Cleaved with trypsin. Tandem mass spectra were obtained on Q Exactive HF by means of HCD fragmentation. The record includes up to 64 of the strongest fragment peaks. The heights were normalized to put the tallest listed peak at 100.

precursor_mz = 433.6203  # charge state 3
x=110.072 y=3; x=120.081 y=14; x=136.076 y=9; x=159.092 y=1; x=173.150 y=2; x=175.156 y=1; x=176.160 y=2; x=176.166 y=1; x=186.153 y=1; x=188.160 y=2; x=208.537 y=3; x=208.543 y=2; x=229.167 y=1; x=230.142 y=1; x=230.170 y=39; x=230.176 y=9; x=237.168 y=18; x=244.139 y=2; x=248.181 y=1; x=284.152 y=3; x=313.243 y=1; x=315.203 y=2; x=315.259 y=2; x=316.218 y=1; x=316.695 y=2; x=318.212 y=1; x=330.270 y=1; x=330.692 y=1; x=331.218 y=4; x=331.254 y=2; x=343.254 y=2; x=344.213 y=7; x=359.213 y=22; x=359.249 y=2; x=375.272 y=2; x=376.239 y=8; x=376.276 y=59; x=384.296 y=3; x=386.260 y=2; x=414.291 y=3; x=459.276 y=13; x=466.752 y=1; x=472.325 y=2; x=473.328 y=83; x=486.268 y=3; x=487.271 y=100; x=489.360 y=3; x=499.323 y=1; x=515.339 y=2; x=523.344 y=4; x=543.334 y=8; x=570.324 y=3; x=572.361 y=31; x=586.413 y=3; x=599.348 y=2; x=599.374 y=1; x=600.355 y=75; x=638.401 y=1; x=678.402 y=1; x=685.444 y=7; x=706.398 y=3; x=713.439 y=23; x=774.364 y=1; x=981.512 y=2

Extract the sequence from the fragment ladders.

Precursor neutral mass is 1297.839 Da (m/z 433.6203, charge state 3+).

Reading from the C-terminal end, the y series starts at water plus a proton (19.018):
y1 376.276: +357.258 = K(+229.16)
y2 473.328: +97.052 = P
y3 586.413: +113.085 = L/I
What remains between the final y ion and the whole peptide (MH+)? 712.43 = a stretch that the mass alone does not identify

Reading the b ions from the N-terminus, with a proton (1.007) as the start:
b1 359.213: +358.206 = E with the terminal +229.16
b2 487.271: +128.058 = Q
b3 600.355: +113.084 = L/I
b4 713.439: +113.084 = L/I
Last b ion to MH+ minus water: 567.40 = a stretch that the mass alone does not identify

Matched peptide: [+229.1629]-EQLLLPK[+229.1629]. Calculated mass: 1297.838 Da. Caveat: nothing in these steps tells L from I.

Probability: 0.99
Interpreted peaks:
y1 +K[+229.1629]: 376.276
y2 +P: 473.328
y2^2+: 237.168
y3 +L: 586.413
b1 +[+229.1629]-E: 359.213
b2 +Q: 487.271
b3 +L: 600.355
b4 +L: 713.439
y1-NH3: 359.249
a1: 331.218
a2: 459.276
a3: 572.361
a4: 685.444
tag ion: 230.170